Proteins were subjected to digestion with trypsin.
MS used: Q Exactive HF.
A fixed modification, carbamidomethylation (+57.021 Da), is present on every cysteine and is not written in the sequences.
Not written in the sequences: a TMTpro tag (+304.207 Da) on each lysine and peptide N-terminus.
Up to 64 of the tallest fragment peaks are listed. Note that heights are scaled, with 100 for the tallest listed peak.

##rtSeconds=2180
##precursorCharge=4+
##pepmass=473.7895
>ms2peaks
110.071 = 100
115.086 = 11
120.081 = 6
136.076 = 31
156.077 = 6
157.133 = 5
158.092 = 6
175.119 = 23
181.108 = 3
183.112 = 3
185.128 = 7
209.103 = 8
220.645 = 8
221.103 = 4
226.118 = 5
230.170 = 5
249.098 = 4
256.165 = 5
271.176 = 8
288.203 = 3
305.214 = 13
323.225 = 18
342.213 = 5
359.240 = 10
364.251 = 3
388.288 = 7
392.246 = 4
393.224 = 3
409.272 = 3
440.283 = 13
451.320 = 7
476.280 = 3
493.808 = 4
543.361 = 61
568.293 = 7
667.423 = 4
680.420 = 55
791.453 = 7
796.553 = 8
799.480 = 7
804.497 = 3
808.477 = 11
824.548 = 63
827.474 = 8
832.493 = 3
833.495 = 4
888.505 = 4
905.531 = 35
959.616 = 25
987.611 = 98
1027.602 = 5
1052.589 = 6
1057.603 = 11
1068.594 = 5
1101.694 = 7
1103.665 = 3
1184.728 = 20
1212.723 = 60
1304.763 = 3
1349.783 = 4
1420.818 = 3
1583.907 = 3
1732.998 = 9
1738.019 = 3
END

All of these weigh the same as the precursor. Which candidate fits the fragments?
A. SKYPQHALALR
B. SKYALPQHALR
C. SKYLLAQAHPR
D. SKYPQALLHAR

A, which is SKYPQHALALR. The number of matched b and y ions is 14 for A, 8 for B, 6 for C and 9 for D.

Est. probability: 99%
Peak assignments: {"immonium H": 110.071, "immonium Y": 136.076, "int. AL-CO": 157.133, "y1-NH3": 158.092, "y1": 175.119, "int. HA-CO": 181.108, "int. AL": 185.128, "int. HA": 209.103, "int. PQ": 226.118, "int. ALA": 256.165, "y2-NH3": 271.176, "y2": 288.203, "whole tag": 305.214, "y3-NH3": 342.213, "y3": 359.240, "a1": 364.251, "b1": 392.246, "int. HALA": 393.224, "y5": 543.361, "y6": 680.420, "y7-NH3": 791.453, "a2": 796.553, "y7": 808.477, "b2": 824.548, "y8-NH3": 888.505, "y8": 905.531, "a3": 959.616, "b3": 987.611, "y9": 1068.594, "a5": 1184.728, "b5": 1212.723, "b6": 1349.783, "b7": 1420.818}